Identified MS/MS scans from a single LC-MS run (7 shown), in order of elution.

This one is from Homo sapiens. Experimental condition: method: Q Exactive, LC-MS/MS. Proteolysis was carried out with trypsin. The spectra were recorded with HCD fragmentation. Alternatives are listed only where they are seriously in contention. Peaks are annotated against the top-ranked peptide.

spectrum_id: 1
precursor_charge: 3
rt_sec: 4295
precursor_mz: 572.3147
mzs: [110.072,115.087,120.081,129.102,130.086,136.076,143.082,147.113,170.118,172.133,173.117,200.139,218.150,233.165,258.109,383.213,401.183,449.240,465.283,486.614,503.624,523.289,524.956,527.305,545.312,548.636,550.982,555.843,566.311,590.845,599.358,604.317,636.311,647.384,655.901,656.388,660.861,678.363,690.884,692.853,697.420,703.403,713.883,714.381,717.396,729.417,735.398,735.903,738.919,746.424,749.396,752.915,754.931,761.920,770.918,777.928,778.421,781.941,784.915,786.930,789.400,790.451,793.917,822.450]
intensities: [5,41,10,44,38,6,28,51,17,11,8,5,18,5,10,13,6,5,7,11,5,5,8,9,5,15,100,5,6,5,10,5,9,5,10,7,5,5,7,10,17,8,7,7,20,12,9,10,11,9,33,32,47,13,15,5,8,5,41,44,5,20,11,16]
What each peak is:
147.113	y1 +K
218.150	y2 +A
555.843	y10²⁺
599.358	y11²⁺ +S
655.901	y12²⁺ +L
729.417	y13²⁺ +M[Oxidation]
486.614	y13³⁺
786.930	y14²⁺ +D
524.956	y14³⁺
822.450	y15²⁺ +A
548.636	y15³⁺
143.082	b2 +AA
258.109	b3 +D
636.311	b12²⁺
692.853	b13²⁺ +I
749.396	b14²⁺ +L
784.915	b15²⁺ +A
129.102	y1-H2O
130.086	y1-NH3
200.139	y2-H2O
590.845	y11-NH3²⁺
647.384	y12-NH3²⁺
697.420	y13-CH4SO²⁺
754.931	y14-CH4SO²⁺
777.928	y14-H2O²⁺
778.421	y14-NH3²⁺
790.451	y15-CH4SO²⁺
115.087	a2
550.982	p-CH4SO³⁺
566.311	p-H2O³⁺
Hits: {"AADM[Oxidation]LSGPRRAEILAK": "confident"}

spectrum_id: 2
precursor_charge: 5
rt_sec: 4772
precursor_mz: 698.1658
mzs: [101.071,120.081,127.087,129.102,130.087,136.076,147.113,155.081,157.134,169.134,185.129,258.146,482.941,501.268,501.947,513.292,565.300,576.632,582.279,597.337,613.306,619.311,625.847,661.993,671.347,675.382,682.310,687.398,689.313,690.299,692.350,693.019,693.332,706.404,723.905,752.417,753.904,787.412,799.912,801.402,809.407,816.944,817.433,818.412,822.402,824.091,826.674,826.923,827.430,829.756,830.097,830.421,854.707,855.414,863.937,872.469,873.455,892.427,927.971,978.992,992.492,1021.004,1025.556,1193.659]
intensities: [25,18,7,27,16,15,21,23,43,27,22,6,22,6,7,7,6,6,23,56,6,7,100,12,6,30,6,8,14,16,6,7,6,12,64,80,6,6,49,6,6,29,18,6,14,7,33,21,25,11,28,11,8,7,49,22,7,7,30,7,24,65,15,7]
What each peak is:
147.113	y1 +K
513.292	y9²⁺
1193.659	y11 +PA
597.337	y11²⁺
625.847	y12²⁺ +G
675.382	y13²⁺ +V
723.905	y14²⁺ +P
482.941	y14³⁺
752.417	y15²⁺ +G
501.947	y15³⁺
816.944	y16²⁺ +E
829.756	y23³⁺
185.129	b2 +AI
687.398	b6
872.469	b8 +QG
799.912	b14²⁺
863.937	b15²⁺ +Q
927.971	b16²⁺ +Q
992.492	b17²⁺ +E
661.993	b17³⁺
1021.004	b18²⁺ +G
129.102	y1-H2O
130.087	y1-NH3
258.146	y2-H2O
157.134	a2
127.087	int(GP-CO)
155.081	int(GP)
101.071	imm. Q
120.081	imm. F
830.097	y23³⁺ isotope
Hits: {"AIARFQQGQQGRQEQQEGPVGPAPSRPALQEK": "probable"}

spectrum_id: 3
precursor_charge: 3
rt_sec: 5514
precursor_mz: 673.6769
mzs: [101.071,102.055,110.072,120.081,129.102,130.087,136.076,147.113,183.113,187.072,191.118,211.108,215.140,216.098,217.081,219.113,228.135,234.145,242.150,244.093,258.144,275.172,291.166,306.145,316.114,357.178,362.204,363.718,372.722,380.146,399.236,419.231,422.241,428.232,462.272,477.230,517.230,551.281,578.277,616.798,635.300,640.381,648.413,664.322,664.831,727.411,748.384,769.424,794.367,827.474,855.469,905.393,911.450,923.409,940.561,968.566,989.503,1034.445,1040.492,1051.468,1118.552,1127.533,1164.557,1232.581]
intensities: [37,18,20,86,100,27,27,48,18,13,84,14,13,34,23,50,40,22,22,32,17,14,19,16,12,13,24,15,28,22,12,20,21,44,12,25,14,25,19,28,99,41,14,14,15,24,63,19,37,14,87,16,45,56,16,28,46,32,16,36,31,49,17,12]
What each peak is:
147.113	y1 +K
275.172	y2 +Q
422.241	y3 +F
551.281	y4 +E
794.367	y6 +NE
923.409	y7 +E
1051.468	y8 +Q
1164.557	y9 +L
399.236	b3 +LER
640.381	b5 +LQ
727.411	b6 +S
855.469	b7 +Q
428.232	b7²⁺
968.566	b8 +L
129.102	y1-H2O
130.087	y1-NH3
258.144	y2-NH3
905.393	y7-H2O
1034.445	y8-NH3
517.230	y8-H2O²⁺
191.118	b3-H2O²⁺
419.231	b7-H2O²⁺
215.140	a2
827.474	a7
940.561	a8
216.098	int(QS)
242.150	int(LQ)
244.093	int(EN)
101.071	imm. Q
102.055	imm. E
120.081	imm. F
Hits: {"LERLQSQLQENEEFQK": "confident"}

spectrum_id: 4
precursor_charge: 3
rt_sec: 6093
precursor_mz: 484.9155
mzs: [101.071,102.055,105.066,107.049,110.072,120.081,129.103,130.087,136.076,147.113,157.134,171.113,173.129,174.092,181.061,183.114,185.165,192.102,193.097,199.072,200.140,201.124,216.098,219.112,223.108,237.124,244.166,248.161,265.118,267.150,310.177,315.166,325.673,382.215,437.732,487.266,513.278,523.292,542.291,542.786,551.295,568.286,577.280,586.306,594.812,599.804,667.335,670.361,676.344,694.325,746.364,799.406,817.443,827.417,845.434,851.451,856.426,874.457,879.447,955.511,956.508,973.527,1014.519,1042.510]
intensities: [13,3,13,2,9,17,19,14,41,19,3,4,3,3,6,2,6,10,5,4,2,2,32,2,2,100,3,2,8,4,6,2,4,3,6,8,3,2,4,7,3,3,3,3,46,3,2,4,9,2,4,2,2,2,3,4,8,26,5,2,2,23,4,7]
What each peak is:
147.113	y1 +K
310.177	y2 +Y
670.361	y5 +RGF
817.443	y6 +F
874.457	y7 +G
437.732	y7²⁺
973.527	y8 +V
487.266	y8²⁺
551.295	y9²⁺ +Q
594.812	y10²⁺ +S
676.344	y11²⁺ +Y
265.118	b2 +TY
129.103	y1-H2O
130.087	y1-NH3
956.508	y8-NH3
542.786	y9-NH3²⁺
667.335	y11-H2O²⁺
237.124	a2
216.098	int(SQ)
315.166	int(SQV)
101.071	imm. Q
120.081	imm. F
136.076	imm. Y
Hits: {"TYSQVGFRGFYK": "confident"}

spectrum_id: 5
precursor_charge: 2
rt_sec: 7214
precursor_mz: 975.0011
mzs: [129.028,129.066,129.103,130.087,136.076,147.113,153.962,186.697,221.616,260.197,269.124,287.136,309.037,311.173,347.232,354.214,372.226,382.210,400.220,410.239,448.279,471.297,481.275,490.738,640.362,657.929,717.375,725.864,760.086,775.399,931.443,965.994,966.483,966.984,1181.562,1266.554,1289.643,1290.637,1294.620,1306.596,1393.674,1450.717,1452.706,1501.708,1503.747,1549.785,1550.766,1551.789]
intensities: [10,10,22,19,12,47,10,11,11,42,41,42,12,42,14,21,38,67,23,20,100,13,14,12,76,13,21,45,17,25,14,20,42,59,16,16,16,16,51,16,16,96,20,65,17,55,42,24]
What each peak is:
147.113	y1 +K
260.197	y2 +L
347.232	y3 +S
448.279	y4 +T
717.375	y7 +GPD
1294.620	y11
1450.717	y13 +GV
725.864	y13²⁺
1549.785	y14 +V
775.399	y14²⁺
129.066	b2 +AG
287.136	b4 +AS
400.220	b5 +I
1289.643	b13
1501.708	b15 +PD
129.103	y1-H2O
130.087	y1-NH3
269.124	b4-H2O
382.210	b5-H2O
481.275	b6-H2O
372.226	a5
965.994	p-H2O²⁺
966.483	p-NH3²⁺
966.984	p-NH3²⁺ isotope
1290.637	b13 isotope
Hits: {"AGASIVGVNC[Carbamidomethyl]RFGPDTSLK": "confident"}

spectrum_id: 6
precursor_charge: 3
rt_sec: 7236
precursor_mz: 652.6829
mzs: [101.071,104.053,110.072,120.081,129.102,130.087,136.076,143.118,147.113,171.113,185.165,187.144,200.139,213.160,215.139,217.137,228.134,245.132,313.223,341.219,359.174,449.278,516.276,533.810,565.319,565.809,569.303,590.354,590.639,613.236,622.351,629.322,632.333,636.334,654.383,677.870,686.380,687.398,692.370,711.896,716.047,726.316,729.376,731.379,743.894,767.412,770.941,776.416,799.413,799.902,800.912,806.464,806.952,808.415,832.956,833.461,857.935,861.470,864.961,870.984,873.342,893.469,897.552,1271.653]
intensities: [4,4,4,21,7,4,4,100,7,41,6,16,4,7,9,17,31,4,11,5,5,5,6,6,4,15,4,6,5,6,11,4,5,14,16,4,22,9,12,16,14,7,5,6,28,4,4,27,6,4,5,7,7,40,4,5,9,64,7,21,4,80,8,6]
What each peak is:
516.276	y9²⁺
565.809	y10²⁺ +V
622.351	y11²⁺ +I
686.380	y12²⁺ +Q
743.894	y13²⁺ +D
808.415	y14²⁺ +E
864.961	y15²⁺ +L
893.469	y16²⁺ +G
171.113	b2 +AV
228.134	b3 +G
341.219	b4 +L
629.322	y5-NH3
533.810	y10-CH4SO²⁺
590.354	y11-CH4SO²⁺
654.383	y12-CH4SO²⁺
677.870	y12-NH3²⁺
711.896	y13-CH4SO²⁺
776.416	y14-CH4SO²⁺
799.902	y14-NH3²⁺
832.956	y15-CH4SO²⁺
861.470	y16-CH4SO²⁺
143.118	a2
200.139	a3
313.223	a4
185.165	int(IV-CO)
213.160	int(IV)
101.071	imm. Q
104.053	imm. M
833.461	y15-CH4SO²⁺ isotope
Hits: {"AVGLEDQIVSQGIPM[Oxidation]RAR": "probable"}

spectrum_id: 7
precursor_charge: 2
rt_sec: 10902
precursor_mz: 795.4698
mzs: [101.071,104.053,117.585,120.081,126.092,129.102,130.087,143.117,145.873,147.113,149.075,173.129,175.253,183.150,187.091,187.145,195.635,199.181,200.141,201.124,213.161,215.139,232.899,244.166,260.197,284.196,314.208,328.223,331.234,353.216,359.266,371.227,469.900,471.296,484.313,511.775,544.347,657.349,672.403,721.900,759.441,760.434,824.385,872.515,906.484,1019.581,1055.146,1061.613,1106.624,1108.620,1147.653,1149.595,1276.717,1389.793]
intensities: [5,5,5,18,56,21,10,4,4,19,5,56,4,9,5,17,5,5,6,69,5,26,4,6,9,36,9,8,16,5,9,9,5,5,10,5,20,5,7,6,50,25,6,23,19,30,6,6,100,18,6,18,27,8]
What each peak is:
147.113	y1 +K
260.197	y2 +L
359.266	y3 +V
544.347	y5 +GQ
672.403	y6 +Q
759.441	y7 +S
872.515	y8 +L
1019.581	y9 +F
1106.624	y10 +S
1276.717	y11 +K[Acetyl]
1389.793	y12 +L
201.124	b2 +TV
314.208	b3 +L
484.313	b4 +K[Acetyl]
129.102	y1-H2O
130.087	y1-NH3
657.349	b12-NH3²⁺
173.129	a2
213.161	int(VL)
284.196	int(LK[Acetyl])
353.216	int(LK[Acetyl]S-H2O)
371.227	int(LK[Acetyl]S)
101.071	imm. Q
120.081	imm. F
126.092	imm. K(ac)-NH3
143.117	imm. K(ac)
Hits: {"TVLK[Acetyl]SFLSQGQVLK": "confident"}